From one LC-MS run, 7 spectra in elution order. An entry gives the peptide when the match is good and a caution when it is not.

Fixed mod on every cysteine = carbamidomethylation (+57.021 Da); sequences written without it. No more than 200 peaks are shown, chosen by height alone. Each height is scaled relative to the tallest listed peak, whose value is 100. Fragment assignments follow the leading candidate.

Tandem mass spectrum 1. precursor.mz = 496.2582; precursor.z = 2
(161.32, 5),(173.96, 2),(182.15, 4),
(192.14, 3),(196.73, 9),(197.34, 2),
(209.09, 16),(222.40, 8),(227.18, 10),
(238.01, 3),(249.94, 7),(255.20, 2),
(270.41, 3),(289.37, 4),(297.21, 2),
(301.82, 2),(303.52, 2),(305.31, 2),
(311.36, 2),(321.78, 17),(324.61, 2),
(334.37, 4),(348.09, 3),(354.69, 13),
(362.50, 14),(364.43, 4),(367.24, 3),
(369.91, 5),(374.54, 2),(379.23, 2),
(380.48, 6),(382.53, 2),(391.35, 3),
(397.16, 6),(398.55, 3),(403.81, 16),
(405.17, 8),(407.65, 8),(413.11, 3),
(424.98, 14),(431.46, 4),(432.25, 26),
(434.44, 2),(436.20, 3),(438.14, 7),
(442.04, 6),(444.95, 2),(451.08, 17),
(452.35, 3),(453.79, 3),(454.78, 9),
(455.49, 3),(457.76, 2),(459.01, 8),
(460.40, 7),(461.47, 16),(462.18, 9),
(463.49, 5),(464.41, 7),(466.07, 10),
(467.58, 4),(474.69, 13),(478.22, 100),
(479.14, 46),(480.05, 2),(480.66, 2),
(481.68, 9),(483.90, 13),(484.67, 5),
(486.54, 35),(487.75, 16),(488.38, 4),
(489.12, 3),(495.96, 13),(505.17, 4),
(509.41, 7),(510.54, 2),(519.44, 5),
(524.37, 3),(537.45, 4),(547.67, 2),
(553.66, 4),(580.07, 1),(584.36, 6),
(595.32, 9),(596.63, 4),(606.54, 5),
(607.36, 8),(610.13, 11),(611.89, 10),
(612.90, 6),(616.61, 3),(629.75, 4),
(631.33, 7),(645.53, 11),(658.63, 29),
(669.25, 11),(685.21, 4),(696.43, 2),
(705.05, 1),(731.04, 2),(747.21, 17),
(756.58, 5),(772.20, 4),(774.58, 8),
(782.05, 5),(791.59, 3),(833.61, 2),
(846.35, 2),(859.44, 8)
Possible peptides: no confident match

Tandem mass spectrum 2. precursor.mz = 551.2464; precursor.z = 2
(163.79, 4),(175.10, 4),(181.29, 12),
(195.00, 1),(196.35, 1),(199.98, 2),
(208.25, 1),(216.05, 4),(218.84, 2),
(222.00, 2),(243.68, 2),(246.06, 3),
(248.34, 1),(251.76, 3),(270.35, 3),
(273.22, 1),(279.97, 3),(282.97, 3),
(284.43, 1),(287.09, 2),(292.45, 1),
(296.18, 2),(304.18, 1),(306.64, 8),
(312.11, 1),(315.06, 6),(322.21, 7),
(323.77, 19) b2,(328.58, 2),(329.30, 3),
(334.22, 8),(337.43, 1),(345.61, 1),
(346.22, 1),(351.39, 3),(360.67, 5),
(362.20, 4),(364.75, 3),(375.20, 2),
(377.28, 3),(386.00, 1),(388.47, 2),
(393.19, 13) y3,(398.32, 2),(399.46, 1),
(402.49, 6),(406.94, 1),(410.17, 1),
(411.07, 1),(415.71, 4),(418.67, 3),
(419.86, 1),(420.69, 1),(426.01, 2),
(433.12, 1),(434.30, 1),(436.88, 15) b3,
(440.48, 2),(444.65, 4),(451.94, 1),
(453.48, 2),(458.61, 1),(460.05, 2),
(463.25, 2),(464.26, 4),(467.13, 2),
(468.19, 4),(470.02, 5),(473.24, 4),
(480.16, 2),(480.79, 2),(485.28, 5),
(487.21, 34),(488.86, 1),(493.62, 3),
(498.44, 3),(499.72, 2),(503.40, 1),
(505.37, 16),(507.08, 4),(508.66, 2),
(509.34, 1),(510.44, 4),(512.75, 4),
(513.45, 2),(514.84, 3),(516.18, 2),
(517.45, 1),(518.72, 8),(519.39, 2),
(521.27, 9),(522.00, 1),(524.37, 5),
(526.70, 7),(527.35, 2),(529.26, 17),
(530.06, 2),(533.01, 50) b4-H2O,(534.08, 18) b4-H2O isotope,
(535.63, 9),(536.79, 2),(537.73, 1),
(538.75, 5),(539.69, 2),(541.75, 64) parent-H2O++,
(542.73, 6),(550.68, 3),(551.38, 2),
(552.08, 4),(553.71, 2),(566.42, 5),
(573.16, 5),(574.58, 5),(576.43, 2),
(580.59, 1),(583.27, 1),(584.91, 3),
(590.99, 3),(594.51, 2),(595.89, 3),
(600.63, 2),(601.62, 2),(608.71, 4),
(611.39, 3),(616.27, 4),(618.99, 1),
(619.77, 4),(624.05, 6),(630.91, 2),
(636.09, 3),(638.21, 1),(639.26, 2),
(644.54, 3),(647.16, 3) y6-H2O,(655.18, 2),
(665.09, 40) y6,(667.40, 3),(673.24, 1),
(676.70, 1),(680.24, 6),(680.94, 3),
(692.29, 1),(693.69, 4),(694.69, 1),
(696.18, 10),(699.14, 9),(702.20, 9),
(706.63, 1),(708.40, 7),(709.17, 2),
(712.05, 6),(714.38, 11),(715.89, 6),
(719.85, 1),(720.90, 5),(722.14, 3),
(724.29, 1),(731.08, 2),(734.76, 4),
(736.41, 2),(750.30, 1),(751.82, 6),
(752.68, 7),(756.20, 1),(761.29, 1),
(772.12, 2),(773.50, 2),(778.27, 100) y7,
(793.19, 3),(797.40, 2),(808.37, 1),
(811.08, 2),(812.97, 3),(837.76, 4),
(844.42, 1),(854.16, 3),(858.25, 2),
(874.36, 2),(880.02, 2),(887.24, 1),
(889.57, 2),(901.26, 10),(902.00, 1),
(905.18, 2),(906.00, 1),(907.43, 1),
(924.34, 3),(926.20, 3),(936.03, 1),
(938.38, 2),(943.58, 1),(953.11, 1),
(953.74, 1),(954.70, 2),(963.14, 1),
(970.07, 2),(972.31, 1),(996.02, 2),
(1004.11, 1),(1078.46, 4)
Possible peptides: {"YCINSAAM(ox)R": "leaning"}

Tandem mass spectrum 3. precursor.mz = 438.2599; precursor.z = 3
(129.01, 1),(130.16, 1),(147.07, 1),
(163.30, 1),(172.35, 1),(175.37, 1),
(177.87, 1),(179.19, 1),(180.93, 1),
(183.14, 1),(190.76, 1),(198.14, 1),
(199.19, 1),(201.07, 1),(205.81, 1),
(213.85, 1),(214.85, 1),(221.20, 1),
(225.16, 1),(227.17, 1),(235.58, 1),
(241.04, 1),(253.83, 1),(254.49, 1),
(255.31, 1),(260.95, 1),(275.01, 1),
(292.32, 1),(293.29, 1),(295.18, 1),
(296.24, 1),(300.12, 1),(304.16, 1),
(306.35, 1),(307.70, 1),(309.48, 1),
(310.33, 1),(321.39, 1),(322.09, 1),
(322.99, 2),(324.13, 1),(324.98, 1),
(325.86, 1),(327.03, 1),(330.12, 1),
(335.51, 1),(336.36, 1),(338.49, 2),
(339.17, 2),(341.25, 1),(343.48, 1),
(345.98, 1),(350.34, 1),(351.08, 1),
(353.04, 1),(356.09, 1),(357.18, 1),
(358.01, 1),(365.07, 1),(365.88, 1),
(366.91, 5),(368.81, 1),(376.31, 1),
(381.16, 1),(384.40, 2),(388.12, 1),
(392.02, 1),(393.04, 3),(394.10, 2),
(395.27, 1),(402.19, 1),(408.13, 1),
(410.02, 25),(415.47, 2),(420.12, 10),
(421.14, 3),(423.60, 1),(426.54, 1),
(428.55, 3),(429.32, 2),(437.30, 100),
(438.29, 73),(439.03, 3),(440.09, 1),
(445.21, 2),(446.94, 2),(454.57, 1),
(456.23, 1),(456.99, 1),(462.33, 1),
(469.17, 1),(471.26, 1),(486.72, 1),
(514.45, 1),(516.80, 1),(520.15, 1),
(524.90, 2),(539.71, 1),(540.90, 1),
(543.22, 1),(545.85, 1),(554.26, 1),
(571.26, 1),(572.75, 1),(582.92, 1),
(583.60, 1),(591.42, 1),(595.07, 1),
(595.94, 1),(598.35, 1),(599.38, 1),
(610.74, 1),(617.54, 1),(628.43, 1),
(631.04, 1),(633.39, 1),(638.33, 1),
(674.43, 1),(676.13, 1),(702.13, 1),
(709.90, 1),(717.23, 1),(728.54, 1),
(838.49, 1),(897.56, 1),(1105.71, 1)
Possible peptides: no peptide assigned

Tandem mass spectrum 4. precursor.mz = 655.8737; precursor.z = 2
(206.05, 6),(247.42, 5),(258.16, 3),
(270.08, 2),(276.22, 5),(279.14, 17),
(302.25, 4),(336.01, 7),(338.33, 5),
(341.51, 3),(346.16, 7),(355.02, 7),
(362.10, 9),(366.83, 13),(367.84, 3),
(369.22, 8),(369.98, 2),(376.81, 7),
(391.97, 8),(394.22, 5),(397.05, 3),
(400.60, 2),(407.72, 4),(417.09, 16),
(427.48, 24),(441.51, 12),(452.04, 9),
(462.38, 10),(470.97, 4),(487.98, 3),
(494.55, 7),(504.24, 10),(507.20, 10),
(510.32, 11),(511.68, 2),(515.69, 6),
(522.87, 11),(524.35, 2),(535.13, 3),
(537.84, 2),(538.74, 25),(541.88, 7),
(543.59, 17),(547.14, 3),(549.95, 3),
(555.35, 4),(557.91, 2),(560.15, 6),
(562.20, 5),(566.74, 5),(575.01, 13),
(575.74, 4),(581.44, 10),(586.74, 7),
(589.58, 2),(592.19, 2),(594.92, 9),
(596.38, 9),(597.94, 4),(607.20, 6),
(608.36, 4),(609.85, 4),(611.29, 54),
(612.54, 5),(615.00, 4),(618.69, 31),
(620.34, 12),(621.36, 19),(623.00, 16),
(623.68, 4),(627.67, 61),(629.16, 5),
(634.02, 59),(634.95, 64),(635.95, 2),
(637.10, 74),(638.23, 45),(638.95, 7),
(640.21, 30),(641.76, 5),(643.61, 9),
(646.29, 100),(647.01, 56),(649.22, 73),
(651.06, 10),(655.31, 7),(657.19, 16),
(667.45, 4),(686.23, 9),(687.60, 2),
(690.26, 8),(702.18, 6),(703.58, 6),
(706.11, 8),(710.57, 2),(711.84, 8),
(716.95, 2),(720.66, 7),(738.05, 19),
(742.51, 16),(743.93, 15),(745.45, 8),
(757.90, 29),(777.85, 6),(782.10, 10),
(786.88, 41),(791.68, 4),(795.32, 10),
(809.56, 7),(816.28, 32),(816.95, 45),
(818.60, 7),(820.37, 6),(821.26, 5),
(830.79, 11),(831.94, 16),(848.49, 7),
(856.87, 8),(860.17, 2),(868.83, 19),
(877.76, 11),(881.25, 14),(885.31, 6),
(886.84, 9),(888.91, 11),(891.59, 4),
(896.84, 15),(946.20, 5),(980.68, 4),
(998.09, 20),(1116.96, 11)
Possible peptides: none found

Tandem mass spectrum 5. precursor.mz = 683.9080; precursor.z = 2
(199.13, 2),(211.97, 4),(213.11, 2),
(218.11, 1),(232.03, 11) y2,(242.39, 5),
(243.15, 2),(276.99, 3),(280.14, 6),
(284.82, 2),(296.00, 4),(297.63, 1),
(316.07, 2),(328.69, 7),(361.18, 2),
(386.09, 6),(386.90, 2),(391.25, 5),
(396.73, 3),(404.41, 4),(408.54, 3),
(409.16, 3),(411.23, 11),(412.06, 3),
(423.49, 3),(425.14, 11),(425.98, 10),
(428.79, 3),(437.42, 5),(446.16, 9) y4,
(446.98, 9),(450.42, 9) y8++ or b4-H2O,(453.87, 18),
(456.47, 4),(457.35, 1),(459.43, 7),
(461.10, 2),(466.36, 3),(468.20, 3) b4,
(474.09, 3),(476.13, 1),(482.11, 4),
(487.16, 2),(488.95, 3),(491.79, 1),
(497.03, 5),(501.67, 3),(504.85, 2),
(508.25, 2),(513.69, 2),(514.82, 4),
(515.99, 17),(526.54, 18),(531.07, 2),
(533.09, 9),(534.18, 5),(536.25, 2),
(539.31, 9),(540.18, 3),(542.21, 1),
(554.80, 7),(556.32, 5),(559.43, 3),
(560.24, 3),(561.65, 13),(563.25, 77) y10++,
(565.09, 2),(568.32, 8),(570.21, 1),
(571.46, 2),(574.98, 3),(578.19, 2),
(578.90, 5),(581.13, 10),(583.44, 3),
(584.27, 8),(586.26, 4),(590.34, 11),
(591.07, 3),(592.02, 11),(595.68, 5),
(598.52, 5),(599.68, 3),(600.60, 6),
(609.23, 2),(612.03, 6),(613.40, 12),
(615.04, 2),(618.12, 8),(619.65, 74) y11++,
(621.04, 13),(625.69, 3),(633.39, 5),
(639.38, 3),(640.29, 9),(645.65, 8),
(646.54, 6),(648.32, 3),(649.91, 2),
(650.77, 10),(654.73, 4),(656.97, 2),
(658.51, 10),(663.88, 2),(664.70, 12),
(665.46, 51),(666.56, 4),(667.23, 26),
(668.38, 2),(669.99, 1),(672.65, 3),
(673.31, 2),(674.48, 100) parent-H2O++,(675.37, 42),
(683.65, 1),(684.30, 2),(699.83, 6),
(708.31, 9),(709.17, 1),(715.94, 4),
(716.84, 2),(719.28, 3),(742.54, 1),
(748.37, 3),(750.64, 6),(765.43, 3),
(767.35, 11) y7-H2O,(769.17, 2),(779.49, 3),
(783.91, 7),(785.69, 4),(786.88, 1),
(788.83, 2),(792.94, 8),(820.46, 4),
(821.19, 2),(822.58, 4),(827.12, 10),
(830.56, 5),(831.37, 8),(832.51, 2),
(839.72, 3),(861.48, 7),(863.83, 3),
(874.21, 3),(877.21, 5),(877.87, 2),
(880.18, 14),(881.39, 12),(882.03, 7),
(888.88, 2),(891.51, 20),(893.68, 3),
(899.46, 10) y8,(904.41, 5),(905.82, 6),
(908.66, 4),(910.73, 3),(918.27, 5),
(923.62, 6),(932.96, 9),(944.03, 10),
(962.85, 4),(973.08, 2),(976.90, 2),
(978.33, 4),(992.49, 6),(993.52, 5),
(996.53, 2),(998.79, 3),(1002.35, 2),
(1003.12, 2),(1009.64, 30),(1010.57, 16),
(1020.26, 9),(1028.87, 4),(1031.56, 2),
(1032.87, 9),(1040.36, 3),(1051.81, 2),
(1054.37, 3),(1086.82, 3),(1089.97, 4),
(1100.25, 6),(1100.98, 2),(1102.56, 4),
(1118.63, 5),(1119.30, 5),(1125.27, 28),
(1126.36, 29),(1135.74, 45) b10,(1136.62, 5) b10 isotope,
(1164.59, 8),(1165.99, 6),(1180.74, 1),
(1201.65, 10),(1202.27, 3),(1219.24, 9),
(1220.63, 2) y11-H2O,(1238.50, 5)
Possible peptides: {"KLPENLLLVDGR": "fairly confident"}
Error: +2.5 ppm
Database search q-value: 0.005

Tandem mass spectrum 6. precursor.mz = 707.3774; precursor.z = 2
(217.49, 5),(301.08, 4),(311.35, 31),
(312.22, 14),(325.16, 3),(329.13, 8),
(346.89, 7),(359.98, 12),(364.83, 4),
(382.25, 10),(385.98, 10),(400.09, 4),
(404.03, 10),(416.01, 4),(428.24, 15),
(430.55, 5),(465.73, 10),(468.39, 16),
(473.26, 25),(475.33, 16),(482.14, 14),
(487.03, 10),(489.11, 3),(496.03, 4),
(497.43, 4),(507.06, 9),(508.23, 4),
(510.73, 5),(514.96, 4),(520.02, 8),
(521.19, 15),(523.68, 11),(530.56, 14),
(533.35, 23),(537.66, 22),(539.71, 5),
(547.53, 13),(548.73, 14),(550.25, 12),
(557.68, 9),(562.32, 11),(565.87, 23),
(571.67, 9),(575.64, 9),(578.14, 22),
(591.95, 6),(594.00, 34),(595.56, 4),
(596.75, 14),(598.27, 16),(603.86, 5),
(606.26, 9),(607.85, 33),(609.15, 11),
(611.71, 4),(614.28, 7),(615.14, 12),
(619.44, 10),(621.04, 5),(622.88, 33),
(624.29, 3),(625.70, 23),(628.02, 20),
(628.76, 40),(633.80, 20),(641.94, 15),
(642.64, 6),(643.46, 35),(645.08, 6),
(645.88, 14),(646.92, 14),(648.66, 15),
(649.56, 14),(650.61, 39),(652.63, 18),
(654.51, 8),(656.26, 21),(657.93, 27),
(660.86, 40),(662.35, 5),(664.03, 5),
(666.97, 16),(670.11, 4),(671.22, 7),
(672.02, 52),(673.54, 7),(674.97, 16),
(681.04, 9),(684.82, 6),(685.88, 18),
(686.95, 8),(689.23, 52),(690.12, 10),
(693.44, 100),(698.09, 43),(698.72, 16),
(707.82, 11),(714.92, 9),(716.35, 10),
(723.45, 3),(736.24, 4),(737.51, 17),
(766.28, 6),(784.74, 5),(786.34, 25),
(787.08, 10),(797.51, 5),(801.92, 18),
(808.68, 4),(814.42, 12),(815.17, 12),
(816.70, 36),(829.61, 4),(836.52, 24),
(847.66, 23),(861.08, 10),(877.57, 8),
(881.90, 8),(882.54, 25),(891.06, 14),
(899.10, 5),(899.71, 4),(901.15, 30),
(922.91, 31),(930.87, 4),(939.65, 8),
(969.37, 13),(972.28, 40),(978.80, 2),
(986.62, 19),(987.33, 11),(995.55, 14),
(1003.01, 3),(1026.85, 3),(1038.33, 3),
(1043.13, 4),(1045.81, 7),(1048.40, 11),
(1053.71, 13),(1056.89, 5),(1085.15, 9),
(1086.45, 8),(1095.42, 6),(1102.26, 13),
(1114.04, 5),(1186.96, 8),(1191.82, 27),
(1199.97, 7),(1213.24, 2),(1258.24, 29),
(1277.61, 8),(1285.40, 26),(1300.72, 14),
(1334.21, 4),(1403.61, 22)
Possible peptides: unknown

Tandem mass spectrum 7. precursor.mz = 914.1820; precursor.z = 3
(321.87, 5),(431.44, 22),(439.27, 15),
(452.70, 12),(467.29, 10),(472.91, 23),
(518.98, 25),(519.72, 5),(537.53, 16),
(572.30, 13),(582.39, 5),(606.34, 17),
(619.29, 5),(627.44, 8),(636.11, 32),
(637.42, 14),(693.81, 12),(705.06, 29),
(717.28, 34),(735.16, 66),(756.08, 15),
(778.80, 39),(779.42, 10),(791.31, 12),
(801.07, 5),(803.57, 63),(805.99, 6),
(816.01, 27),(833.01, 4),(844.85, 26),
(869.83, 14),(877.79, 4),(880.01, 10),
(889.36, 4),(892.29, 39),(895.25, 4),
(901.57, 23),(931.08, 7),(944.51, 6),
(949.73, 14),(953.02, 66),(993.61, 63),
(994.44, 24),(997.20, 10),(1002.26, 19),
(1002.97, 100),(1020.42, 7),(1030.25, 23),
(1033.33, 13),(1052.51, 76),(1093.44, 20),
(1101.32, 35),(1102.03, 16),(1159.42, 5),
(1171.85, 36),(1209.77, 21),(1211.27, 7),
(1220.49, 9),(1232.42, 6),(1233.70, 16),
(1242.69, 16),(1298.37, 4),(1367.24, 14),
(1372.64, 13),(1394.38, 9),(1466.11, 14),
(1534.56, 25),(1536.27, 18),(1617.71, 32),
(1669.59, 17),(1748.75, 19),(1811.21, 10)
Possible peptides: no confident match

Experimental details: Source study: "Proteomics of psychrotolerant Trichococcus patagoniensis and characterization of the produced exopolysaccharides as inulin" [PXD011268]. The sample derives from Trichococcus patagoniensis. Experimental condition: strain: DSM 18806T; material: cells; treatment: growth at 0 °C; extract: French press lysate, in-gel tryptic digest; fraction: gel slice d. The digestion used trypsin. The peptide ions were fragmented by CID; the mass spectrometer was LTQ Orbitrap. Expect fragment mass errors of up to 0.5 m/z.